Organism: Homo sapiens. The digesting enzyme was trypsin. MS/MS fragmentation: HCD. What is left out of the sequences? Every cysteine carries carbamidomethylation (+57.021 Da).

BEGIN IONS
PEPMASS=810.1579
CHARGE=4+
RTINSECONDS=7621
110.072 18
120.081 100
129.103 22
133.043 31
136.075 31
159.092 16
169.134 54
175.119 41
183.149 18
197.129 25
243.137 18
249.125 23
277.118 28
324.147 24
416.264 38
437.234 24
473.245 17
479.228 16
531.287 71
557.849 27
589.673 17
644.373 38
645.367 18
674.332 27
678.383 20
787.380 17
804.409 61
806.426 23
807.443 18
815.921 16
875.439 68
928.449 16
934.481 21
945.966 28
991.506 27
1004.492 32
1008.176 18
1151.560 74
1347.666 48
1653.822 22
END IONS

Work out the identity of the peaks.
175.119 is y1, 416.264 is y3, 531.287 is y4, 644.373 is y5, 804.409 is y6, 875.439 is y7, 1004.492 is y8, 1151.560 is y9, 1347.666 is y11, 674.332 is y11(2+), 324.147 is b2, 437.234 is b3, 678.383 is b5, 806.426 is b6, 934.481 is b7, 991.506 is b8, 945.966 is b17(2+), 787.380 is y6-NH3, 815.921 is b15-H2O(2+), 169.134 is internal-PV-CO, 197.129 is internal-PV, 249.125 is internal-FE-CO, 277.118 is internal-FE, 110.072 is Imm-H, 120.081 is Imm-F, 133.043 is Imm-C(cam), 159.092 is Imm-W

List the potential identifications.
1. WHLLQQQGLSGSQQGLEPVFEACLDQLR | 99%